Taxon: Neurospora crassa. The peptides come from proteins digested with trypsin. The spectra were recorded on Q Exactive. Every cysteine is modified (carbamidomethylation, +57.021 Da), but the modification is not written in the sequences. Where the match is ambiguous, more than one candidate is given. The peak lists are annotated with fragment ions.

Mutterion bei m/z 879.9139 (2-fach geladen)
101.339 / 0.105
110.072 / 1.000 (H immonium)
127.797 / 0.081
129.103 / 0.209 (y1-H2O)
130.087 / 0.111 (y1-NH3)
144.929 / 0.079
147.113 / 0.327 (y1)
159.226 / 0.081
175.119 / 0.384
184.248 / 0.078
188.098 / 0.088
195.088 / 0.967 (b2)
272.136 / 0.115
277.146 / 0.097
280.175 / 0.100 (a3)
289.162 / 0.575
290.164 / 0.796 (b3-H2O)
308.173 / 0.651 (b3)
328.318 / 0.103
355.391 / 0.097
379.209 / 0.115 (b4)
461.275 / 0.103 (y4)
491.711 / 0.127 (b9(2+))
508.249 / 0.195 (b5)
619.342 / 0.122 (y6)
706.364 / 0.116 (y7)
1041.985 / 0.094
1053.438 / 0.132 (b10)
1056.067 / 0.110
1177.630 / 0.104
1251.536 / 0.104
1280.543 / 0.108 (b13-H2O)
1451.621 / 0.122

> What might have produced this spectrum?
HGIAESEEEASASSNLK (0.99)

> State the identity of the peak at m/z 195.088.
m/z: 195.088 | Ion: b2 | Description: the first 2 residues (HG), charge 1+

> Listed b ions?
b2, b3, b4, b5, b9 and b10.

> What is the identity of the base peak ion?
Identity of m/z 110.072: H immonium - the immonium ion of histidine.

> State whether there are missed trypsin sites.
No site was missed.